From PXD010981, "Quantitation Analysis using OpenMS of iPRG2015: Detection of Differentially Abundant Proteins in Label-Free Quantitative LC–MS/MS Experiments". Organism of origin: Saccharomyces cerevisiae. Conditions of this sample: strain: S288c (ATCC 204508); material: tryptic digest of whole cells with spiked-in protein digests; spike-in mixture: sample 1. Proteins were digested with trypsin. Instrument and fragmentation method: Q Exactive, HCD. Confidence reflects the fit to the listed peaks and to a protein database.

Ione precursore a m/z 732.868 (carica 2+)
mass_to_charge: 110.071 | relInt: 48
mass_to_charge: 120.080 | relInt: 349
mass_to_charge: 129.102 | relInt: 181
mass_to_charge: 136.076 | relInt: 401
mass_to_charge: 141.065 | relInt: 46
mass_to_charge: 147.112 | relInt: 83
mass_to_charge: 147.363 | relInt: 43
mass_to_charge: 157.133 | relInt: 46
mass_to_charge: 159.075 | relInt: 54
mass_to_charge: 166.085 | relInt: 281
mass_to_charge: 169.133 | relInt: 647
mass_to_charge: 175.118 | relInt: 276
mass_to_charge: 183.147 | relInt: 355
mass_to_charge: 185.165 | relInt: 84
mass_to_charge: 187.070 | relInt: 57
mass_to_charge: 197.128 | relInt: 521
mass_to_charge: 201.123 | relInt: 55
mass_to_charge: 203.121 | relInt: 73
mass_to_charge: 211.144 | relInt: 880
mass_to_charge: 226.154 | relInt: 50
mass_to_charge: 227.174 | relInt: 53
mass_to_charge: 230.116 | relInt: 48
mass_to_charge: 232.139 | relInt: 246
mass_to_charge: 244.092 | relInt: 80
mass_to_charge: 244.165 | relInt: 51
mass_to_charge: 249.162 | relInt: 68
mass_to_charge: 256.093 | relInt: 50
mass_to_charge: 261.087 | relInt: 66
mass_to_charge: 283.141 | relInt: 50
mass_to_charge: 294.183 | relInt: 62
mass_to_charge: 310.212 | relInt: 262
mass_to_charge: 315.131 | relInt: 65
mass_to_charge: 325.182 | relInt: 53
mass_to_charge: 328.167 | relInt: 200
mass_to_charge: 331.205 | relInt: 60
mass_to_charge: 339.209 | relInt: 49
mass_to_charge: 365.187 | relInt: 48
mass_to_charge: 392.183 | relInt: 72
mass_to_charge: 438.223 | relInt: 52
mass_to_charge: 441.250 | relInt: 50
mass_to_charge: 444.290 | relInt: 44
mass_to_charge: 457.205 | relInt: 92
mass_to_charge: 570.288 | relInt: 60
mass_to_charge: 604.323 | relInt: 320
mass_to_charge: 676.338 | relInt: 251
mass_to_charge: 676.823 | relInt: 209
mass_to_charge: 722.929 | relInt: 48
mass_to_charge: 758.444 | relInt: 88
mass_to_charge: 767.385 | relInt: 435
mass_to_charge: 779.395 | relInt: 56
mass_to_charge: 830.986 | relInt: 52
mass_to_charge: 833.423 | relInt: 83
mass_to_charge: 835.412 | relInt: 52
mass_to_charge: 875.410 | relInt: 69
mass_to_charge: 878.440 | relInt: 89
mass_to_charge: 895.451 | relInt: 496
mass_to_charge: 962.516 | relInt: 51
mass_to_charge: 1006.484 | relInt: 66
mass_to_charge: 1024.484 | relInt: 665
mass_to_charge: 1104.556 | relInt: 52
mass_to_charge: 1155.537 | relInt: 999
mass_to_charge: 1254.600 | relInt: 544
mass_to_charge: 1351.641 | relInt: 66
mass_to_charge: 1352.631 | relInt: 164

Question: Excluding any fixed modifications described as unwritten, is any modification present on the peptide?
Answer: Yep: carbamidomethylation on C8.

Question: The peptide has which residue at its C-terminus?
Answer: R (arginine).

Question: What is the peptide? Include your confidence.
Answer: LPVMEQYC(cam)IVGR (confidence 99%)

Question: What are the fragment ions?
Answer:
136.08: Y immonium
169.13: int. PV-CO
175.12: y1
183.15: a2
197.13: int. PV
211.14: b2
232.14: y2
310.21: b3
328.17: int. PVM
331.21: y3
441.25: b4
444.29: y4
570.29: b5
604.32: y5
676.34: y11(2+)
767.39: y6
895.45: y7
1006.48: y8-H2O
1024.48: y8
1155.54: y9
1254.60: y10
1351.64: y11